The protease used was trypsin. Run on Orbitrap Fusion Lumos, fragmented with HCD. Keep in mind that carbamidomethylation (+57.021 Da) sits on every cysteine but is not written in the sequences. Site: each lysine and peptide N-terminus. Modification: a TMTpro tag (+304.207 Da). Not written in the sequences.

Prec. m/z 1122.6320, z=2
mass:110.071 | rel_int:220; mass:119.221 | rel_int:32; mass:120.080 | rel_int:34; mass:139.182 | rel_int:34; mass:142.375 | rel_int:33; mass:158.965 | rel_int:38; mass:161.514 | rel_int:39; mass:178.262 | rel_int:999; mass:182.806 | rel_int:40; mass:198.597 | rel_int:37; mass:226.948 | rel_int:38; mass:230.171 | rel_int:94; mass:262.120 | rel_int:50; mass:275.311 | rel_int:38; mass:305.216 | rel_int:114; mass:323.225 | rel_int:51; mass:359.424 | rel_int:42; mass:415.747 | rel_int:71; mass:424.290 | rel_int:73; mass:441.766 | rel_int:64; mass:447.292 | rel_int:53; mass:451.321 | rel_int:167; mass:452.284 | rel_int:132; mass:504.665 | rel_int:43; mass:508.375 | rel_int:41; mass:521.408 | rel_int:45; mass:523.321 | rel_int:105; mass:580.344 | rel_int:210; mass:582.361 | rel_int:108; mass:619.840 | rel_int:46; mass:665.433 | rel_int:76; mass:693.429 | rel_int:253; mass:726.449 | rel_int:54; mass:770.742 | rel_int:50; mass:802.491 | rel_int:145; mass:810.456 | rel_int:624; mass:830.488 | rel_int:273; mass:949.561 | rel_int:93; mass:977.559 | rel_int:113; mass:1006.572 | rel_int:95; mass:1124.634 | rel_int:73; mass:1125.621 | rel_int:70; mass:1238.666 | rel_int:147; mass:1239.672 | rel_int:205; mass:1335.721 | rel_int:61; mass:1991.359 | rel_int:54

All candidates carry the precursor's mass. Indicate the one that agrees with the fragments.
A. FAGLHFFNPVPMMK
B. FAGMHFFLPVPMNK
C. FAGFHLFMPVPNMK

A

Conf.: 0.90
Peak identities: immonium H 110.071 | immonium F 120.080 | internal FN 262.120 | intact tag 305.216 | a1 424.290 | y1 451.321 | b1 452.284 | b2 523.321 | b3 580.344 | y2 582.361 | b8 2+ 619.840 | a4 665.433 | b4 693.429 | a5 802.491 | y4 810.456 | b5 830.488 | a6 949.561 | b6 977.559 | y6 1006.572 | b7 1124.634 | b8 1238.666 | b8 isotope 1239.672 | b9 1335.721